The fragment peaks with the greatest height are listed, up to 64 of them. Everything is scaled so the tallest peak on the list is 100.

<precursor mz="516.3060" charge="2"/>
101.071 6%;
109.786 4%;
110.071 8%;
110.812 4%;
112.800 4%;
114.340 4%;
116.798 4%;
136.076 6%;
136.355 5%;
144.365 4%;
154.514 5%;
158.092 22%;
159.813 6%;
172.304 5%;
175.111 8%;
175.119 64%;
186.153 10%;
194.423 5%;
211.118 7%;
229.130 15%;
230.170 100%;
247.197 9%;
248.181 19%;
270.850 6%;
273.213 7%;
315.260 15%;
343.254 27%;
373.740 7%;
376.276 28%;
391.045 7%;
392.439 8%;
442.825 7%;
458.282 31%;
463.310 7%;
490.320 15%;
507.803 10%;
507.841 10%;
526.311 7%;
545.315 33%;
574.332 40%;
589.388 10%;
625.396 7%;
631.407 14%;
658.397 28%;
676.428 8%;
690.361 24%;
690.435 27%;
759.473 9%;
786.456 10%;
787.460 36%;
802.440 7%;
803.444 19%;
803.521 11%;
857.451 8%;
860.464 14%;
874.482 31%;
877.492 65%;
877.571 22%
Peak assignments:
175.119: y1
574.332: y5
343.254: b1
458.282: b2
545.315: b3
658.397: b4
786.456: b5
158.092: y1-NH3
229.130: y2-NH3
315.260: a1
101.071: immonium Q
230.170: tag ion
Matches:
- [TMT6plex]-LDSLQAR (0.95)
PTMs: a TMT 6/10/11-plex tag on the N-terminus; Monoisotopic mass: 1030.5974 Da; Mass error: +0.0 ppm; Intensity explained: 42%; Bonds covered: 6 of 6; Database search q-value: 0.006; Protein: Actin cross-linking family 7 (MACF1, A0A8C0TGK1); Protein positions: 5651-5657; Observed mass: 1030.597 Da; Residues whose order the peaks leave open: none

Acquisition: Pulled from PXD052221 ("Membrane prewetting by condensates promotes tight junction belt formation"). This one is from Canis lupus familiaris. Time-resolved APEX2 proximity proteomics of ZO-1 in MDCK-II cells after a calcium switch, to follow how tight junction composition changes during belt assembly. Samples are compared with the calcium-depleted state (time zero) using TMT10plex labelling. Sample details: strain: MDCK-II. The proteins underwent trypsin digestion. Instrument = Orbitrap Fusion Lumos.